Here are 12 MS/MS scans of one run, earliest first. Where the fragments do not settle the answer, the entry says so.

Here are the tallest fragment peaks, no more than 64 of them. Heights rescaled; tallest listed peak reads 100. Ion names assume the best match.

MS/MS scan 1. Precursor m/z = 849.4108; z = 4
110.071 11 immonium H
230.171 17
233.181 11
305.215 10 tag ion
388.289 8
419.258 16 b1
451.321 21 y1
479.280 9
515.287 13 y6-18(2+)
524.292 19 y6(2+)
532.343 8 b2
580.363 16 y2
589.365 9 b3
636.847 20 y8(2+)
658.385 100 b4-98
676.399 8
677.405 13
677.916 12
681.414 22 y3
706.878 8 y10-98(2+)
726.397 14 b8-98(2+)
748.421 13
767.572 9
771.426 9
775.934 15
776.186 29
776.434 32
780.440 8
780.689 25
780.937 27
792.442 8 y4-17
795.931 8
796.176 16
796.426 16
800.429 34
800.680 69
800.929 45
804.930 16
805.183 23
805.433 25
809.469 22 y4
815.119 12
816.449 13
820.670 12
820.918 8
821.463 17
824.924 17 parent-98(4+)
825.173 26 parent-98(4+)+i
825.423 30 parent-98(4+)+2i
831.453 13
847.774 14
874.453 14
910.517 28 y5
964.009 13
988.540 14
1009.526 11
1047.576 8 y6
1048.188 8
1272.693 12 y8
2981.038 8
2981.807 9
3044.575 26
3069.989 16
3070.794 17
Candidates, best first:
1) (tmtpro)-NLGS(ph)PPK(tmtpro)S(ph)PTHAS(ph)PQHTQTEK(tmtpro) - 75%
2) (tmtpro)-NLGSPPK(tmtpro)S(ph)PT(ph)HAS(ph)PQHTQTEK(tmtpro) - 5%
Neutral mass: 3393.614 Da

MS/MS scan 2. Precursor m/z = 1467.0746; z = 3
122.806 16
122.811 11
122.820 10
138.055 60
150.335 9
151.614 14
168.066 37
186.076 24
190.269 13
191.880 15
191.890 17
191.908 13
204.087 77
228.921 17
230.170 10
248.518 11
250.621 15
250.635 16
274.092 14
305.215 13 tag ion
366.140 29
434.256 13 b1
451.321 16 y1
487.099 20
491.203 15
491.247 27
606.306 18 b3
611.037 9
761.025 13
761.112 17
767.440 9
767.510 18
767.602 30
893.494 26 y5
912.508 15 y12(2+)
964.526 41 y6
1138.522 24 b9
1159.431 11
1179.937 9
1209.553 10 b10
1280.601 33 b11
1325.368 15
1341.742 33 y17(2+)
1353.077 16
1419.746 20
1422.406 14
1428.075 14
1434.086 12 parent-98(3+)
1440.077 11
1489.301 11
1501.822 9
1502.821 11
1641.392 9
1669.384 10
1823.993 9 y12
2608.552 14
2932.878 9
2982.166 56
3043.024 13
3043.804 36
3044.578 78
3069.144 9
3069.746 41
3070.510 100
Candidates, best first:
1) (tmtpro)-EGDGSATTDAAPATS(ph)PK(tmtpro)AEEPSK(tmtpro)AGDAPSEEK(tmtpro) isolated at M+1 - 80%
2) (tmtpro)-EGDGSATTDAAPAT(ph)SPK(tmtpro)AEEPSK(tmtpro)AGDAPSEEK(tmtpro) isolated at M+1 - 5%
Source protein: Neuromodulin (Gap43, P06837) | Neutral mass: 4398.202 Da (M+1 peak)

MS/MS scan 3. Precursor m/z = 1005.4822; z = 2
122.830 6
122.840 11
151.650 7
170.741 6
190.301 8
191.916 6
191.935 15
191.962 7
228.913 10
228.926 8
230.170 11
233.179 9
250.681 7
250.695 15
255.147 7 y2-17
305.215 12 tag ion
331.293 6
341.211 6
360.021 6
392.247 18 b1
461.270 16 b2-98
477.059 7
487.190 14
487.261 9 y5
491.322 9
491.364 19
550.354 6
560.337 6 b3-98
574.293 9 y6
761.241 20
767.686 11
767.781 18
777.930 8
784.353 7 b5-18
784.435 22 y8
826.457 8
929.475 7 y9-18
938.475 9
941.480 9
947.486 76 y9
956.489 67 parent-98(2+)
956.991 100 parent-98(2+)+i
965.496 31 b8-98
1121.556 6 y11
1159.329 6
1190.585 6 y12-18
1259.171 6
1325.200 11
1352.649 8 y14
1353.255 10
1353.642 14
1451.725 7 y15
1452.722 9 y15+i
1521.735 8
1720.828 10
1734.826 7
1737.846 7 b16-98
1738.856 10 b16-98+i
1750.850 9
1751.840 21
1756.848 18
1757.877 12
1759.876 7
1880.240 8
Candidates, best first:
1) (tmtpro)-SS(ph)VGSSSSYPISSAGPR - 95%
Bond coverage: 8 of 16 | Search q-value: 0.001 | Source protein: Plectin (Plec, Q9QXS1) | Neutral mass: 2008.950 Da

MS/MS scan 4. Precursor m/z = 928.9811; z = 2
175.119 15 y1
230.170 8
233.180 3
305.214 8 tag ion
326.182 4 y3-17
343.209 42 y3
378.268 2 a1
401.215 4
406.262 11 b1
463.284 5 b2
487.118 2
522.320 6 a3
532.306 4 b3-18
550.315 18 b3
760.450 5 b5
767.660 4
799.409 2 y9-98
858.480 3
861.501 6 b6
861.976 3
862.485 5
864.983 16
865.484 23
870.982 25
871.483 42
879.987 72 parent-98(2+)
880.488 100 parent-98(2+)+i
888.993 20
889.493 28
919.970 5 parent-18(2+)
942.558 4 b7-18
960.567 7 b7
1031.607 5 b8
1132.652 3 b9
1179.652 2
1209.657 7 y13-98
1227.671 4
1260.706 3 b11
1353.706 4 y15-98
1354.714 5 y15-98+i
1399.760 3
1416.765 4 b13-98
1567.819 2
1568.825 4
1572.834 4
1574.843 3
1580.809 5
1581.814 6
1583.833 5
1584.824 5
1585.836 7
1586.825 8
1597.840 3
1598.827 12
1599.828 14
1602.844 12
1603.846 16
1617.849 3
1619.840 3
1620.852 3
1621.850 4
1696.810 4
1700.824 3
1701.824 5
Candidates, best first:
1) (tmtpro)-TGSPLTVATGASS(ph)PAR - 90%
2) (tmtpro)-TGSPLTVATGAS(ph)SPAR - 5%
Bond coverage: 11 of 15 | Neutral mass: 1855.948 Da

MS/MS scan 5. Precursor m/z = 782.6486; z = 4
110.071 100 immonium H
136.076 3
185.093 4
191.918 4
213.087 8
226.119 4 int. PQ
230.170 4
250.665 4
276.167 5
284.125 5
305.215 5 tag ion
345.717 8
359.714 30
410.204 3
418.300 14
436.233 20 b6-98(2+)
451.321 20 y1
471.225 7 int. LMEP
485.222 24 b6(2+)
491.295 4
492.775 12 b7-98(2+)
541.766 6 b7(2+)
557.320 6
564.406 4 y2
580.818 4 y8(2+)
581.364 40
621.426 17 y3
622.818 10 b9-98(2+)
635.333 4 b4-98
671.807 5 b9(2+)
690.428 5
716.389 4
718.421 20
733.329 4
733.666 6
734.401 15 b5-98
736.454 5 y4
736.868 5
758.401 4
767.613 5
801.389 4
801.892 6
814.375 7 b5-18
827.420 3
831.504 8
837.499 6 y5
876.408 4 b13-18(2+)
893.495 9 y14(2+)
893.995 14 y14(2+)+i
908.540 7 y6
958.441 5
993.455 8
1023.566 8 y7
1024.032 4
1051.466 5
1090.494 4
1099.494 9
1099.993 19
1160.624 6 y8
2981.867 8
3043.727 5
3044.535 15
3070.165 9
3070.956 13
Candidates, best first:
1) (tmtpro)-S(ph)SSSVHLMEPQTTVVHN(deam)ATDGIK(tmtpro) - 90%
Bond coverage: 11 of 22 | Source protein: Calcium/calmodulin-dependent protein kinase II gamma (Camk2g, A0A286YCB8) | Neutral mass: 3126.565 Da

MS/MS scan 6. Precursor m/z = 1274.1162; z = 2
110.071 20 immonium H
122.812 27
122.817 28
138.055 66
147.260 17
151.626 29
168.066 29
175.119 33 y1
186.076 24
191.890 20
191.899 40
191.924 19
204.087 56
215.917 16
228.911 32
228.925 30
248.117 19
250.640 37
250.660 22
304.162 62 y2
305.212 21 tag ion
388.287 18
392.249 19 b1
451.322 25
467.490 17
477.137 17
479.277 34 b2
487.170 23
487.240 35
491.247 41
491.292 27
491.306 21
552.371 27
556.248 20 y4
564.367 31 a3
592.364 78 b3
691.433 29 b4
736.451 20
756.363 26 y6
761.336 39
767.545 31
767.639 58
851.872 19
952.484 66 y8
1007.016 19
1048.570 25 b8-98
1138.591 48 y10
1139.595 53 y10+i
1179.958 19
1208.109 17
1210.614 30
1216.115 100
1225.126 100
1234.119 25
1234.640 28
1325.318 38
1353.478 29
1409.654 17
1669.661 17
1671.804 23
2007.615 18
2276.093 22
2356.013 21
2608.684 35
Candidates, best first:
1) (tmtpro)-SSIVS(ph)NSSFDSVPVSLHDER isolated at M+1 - 75%
2) (tmtpro)-SSIVSNSS(ph)FDSVPVSLHDER isolated at M+1 - 15%
3) (tmtpro)-SSIVSNS(ph)SFDSVPVSLHDER isolated at M+1 - 5%
Source protein: Rap guanine nucleotide exchange factor 2 (Rapgef2, Q8CHG7) | Neutral mass: 2546.218 Da (M+1 peak)

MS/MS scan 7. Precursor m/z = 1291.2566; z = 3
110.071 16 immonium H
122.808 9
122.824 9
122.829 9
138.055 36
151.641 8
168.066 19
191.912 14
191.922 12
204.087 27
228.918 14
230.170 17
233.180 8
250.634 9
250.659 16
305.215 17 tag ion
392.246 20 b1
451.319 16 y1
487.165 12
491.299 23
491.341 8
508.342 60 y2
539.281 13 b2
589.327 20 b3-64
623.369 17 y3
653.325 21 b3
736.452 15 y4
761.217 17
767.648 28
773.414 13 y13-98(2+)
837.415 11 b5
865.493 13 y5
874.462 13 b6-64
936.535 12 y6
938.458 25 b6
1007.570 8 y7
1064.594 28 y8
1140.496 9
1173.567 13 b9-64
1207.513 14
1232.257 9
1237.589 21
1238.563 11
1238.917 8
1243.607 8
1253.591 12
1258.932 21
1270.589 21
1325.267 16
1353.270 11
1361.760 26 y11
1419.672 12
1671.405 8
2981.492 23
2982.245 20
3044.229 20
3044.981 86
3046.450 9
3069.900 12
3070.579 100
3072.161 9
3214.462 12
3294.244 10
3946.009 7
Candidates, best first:
1) (tmtpro)-SM(ox)NPSTPSDGTFGQGFHC(cam)DS(ph)PSLGAAELDGK(tmtpro) - 80%
2) (tmtpro)-SM(ox)NPSTPSDGT(ph)FGQGFHC(cam)DSPSLGAAELDGK(tmtpro) - 10%
3) (tmtpro)-SM(ox)NPSTPS(ph)DGTFGQGFHC(cam)DSPSLGAAELDGK(tmtpro) - 5%
Source protein: Transcription factor Gibbin (Ahdc1, Q6PAL7) | Neutral mass: 3870.748 Da

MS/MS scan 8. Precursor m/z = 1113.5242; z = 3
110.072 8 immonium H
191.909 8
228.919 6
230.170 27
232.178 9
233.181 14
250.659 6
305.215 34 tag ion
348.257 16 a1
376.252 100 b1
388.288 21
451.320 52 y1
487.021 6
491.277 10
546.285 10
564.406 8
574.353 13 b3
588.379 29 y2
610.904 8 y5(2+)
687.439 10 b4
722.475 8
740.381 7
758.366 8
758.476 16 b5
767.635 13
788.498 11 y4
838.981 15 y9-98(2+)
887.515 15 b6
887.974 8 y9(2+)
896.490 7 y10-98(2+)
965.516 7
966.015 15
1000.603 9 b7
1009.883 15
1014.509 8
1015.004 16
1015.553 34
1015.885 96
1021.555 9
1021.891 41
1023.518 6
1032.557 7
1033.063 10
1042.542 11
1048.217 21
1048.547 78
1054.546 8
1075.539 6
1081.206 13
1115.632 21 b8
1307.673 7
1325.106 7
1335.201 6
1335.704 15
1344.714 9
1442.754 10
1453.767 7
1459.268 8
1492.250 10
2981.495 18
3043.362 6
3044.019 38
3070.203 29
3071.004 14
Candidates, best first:
1) (tmtpro)-APTLAELDS(ph)S(ph)DS(ph)EEEK(tmtpro)SLHK(tmtpro) - 98%
Bond coverage: 12 of 19 | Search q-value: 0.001 | Source protein: Protein spire homolog 1 (Spire1, Q52KF3) | Neutral mass: 3337.551 Da

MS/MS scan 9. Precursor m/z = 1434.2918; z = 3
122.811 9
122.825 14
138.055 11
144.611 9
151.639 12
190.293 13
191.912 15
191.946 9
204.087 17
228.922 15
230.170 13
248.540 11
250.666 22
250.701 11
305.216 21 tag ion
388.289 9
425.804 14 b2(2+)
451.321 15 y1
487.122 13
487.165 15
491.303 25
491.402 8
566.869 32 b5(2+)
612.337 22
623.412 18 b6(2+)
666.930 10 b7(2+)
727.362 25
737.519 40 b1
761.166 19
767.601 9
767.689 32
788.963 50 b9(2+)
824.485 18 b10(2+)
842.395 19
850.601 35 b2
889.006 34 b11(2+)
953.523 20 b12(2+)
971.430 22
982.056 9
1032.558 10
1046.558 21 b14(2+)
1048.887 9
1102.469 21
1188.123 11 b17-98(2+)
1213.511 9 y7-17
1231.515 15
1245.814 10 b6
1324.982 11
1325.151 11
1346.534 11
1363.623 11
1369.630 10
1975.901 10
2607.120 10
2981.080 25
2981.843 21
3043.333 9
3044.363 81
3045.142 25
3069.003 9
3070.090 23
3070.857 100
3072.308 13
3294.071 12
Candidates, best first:
1) (tmtpro)-K(tmtpro)LPANISEDAEEGEVS(ph)DEDS(ph)ADEMEDDC(cam)K(tmtpro) isolated at M+1 - 90%
Bond coverage: 11 of 28 | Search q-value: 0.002 | Source protein: 1-phosphatidylinositol 4,5-bisphosphate phosphodiesterase eta-2 (Plch2, A2AP18) | Neutral mass: 4299.854 Da (M+1 peak)

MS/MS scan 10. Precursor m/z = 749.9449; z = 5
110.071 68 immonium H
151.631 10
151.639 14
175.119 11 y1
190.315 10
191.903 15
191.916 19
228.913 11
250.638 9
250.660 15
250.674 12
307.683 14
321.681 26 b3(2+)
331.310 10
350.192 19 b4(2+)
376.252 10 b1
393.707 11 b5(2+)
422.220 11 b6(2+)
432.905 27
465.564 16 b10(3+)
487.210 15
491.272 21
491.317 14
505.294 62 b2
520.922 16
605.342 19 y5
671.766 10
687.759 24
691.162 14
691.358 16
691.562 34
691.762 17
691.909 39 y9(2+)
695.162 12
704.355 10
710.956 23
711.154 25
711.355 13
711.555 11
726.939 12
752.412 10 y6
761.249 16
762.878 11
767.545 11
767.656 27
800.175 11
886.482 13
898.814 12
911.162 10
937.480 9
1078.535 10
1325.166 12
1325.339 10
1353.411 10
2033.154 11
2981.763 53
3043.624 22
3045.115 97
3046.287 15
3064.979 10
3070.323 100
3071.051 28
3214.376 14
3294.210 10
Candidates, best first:
1) (tmtpro)-AEHGSGLTRT(ph)PS(ph)S(ph)EEIS(ph)PTK(tmtpro)FPGLYR - 30%
2) (tmtpro)-AEHGSGLT(ph)RT(ph)PSS(ph)EEIS(ph)PTK(tmtpro)FPGLYR - 20%
3) (tmtpro)-AEHGSGLT(ph)RT(ph)PS(ph)SEEIS(ph)PTK(tmtpro)FPGLYR - 15%
4) (tmtpro)-AEHGSGLT(ph)RTPS(ph)S(ph)EEIS(ph)PTK(tmtpro)FPGLYR - 10%
Neutral mass: 3744.688 Da

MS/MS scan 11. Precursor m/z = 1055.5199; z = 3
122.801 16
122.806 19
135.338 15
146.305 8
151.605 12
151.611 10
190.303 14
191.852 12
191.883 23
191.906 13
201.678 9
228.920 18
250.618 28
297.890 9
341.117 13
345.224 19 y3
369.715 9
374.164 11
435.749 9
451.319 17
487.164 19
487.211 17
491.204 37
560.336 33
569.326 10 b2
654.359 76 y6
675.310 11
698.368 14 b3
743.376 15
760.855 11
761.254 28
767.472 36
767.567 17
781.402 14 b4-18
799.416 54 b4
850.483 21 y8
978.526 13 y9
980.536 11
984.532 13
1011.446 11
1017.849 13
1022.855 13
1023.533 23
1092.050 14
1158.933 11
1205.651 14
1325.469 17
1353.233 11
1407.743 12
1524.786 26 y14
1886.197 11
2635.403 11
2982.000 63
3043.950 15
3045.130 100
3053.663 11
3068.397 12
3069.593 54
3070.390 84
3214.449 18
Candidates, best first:
1) (tmtpro)-TYETPPPS(ph)PGLDPTFSNQPVPPDAVR isolated at M+1 - 85%
Bond coverage: 8 of 25 | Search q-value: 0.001 | Source protein: MAGUK p55 subfamily member 2 (Mpp2, Q9WV34) | Neutral mass: 3163.538 Da (M+1 peak)

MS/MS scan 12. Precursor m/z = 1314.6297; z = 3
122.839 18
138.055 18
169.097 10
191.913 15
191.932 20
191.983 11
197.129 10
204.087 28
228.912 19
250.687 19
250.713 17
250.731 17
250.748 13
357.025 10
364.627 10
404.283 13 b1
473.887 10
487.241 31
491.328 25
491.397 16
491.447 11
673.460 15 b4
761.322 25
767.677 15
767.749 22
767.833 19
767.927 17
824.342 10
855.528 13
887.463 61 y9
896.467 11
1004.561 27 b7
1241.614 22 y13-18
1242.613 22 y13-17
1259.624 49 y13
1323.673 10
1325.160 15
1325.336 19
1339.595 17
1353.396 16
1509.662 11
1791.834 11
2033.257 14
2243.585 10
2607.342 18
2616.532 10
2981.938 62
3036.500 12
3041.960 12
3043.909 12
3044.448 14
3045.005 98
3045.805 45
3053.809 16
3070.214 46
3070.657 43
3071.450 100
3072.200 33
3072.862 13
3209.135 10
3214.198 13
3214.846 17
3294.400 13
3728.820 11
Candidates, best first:
1) (tmtpro)-VGLVEDSPSTAGDGDDS(ph)PVVSLTVPSTSPPSSSGLSR isolated at M+1 - 20%
2) (tmtpro)-VGLVEDSPS(ph)TAGDGDDSPVVSLTVPSTSPPSSSGLSR isolated at M+1 - 15%
3) (tmtpro)-VGLVEDSPST(ph)AGDGDDSPVVSLTVPSTSPPSSSGLSR isolated at M+1 - 5%
4) (tmtpro)-VGLVEDSPSTAGDGDDSPVVS(ph)LTVPSTSPPSSSGLSR isolated at M+1 - 5%
Neutral mass: 3940.867 Da (M+1 peak)

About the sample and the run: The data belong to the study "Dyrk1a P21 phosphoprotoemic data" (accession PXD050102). This one is from Mus musculus. The study characterises knock-in mice carrying a human autism-linked Dyrk1a frameshift mutation (I48K) and tests whether early chronic lithium treatment rescues their phenotypes. Whole-brain phospho-proteomes were compared between wild-type and mutant mice, vehicle- or lithium-treated, at postnatal day 21. Only two fraction runs are deposited, so each run likely holds several conditions. Whole brains snap-frozen, trypsin-digested, fractionated by solid-phase extraction; phosphopeptides enriched by site-specific antibody immunoaffinity (protein A beads); LC-MS/MS on Orbitrap Fusion. Sample details: material: whole brain; time: postnatal day 21; extract: phosphopeptide immunoaffinity enrichment. Cleaved with trypsin. The instrument was Orbitrap Fusion, and the fragmentation method was HCD.